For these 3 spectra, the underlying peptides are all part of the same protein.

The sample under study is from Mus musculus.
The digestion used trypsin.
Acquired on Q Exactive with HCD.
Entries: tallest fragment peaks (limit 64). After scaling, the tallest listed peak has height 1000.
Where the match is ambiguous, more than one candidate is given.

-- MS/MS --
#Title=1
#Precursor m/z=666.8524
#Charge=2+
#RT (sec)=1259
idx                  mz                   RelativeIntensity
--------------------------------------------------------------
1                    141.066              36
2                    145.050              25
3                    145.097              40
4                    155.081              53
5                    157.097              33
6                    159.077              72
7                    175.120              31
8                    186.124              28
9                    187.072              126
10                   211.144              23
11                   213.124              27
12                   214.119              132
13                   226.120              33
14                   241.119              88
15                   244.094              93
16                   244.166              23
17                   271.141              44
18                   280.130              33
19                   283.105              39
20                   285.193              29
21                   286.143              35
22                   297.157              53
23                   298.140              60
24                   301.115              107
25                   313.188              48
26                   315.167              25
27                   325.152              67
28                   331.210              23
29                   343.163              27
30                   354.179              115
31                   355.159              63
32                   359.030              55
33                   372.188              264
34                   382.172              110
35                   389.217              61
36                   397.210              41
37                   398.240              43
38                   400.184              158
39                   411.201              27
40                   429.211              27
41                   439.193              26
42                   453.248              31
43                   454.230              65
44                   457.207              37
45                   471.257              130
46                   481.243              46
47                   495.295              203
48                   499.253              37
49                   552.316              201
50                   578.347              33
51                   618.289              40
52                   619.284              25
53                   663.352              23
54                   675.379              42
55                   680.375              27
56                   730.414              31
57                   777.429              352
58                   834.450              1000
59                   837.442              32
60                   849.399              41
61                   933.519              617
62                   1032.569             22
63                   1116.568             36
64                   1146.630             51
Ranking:
1. GEGGVVGPQGPPGPK - high
Interpreted peaks: [(155.08, "internal-GP"), (157.10, "internal-GV"), (159.08, "a2+"), (187.07, "b2+"), (214.12, "internal-GGV"), (226.12, "internal-PQ"), (244.09, "b3+"), (244.17, "y2+"), (283.11, "b4-H2O+"), (301.12, "b4+"), (313.19, "internal-GGVV"), (343.16, "internal-EGGV"), (372.19, "a5+"), (382.17, "b5-H2O+"), (389.22, "y8++"), (398.24, "y4+"), (400.18, "b5+"), (471.26, "a6+"), (481.24, "b6-H2O+"), (495.30, "y5+"), (499.25, "b6+"), (552.32, "y6+"), (663.35, "y7-NH3+"), (680.38, "y7+"), (777.43, "y8+"), (834.45, "y9+"), (933.52, "y10+"), (1146.63, "y13+")]

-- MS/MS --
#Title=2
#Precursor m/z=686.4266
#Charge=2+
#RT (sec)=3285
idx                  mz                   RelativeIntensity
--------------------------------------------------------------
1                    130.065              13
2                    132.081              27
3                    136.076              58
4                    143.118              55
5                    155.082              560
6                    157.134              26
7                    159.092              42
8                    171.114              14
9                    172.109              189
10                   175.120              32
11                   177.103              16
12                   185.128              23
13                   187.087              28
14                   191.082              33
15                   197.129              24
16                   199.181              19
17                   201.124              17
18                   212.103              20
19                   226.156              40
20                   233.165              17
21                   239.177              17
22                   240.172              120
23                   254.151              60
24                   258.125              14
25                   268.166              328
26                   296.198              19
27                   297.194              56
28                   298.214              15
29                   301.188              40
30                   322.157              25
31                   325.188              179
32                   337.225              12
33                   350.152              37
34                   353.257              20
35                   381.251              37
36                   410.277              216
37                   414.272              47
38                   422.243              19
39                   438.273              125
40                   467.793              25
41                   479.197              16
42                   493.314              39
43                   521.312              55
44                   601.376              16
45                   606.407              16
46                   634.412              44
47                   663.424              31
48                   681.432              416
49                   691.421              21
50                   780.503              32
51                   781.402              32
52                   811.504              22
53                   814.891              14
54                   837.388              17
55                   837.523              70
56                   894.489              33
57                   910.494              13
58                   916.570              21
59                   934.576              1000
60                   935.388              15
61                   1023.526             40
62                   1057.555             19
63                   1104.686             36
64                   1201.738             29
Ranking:
1. GLPGLPGVPGLLGPK - high
Interpreted peaks: [(143.12, "a2+"), (155.08, "internal-PG"), (171.11, "b2+"), (197.13, "internal-VP"), (226.16, "y2-H2O+"), (240.17, "a3+"), (254.15, "internal-PGV"), (268.17, "b3+"), (297.19, "a4+"), (301.19, "y3+"), (325.19, "b4+"), (381.25, "internal-LPGL"), (410.28, "a5+"), (414.27, "y4+"), (422.24, "internal-PGLPG"), (438.27, "b5+"), (467.79, "y10++"), (521.31, "internal-PGLPGV"), (601.38, "y13++"), (663.42, "a8+"), (681.43, "y7+"), (691.42, "b8+"), (780.50, "y8+"), (837.52, "y9+"), (934.58, "y10+"), (1104.69, "y12+"), (1201.74, "y13+")]
Another precursor seems to contribute: YWEIFPNTFR (2+, m/z 686.84): y1+ 175.12, b2+ 350.15, b3+ 479.20, y6+ 781.40, y7+ 894.49, y8+ 1023.53

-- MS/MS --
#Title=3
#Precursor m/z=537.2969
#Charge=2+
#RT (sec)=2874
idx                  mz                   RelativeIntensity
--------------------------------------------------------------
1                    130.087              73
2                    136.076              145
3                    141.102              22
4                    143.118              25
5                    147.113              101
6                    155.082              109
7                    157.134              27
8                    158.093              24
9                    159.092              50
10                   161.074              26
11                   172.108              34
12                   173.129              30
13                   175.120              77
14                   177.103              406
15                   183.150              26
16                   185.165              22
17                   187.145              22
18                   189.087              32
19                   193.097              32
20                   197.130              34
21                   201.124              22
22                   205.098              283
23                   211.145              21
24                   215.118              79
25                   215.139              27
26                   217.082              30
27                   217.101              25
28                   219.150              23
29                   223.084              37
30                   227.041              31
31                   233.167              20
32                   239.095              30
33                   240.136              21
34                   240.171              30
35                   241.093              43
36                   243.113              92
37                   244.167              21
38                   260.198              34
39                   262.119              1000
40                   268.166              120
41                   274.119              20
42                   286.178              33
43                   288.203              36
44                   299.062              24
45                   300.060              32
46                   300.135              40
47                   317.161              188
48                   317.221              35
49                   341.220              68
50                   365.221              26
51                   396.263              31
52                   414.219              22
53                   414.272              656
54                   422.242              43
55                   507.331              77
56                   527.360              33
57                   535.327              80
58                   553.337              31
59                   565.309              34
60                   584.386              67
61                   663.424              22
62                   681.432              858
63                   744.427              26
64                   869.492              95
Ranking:
1. GFGMPGLPGLK - high
Interpreted peaks: [(130.09, "y1-NH3+"), (147.11, "y1+"), (155.08, "internal-PG"), (177.10, "a2+"), (183.15, "internal-LP-CO"), (205.10, "b2+"), (211.15, "internal-LP"), (260.20, "y2+"), (262.12, "b3+"), (268.17, "internal-PGL"), (317.22, "y3+"), (341.22, "y7++"), (365.22, "internal-PGLP"), (396.26, "y4-H2O+"), (414.27, "y4+"), (422.24, "internal-PGLPG"), (527.36, "y5+"), (535.33, "internal-PGLPGL"), (681.43, "y7+"), (869.49, "y9+")]

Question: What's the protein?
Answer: Collagen alpha-1(VIII) chain (Col8a1, Q00780).

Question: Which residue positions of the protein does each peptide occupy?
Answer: GFGMPGLPGLK (245-255), GEGGVVGPQGPPGPK (415-429), GLPGLPGVPGLLGPK (469-483).

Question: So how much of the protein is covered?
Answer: In residues: 41 of 744, or 6%.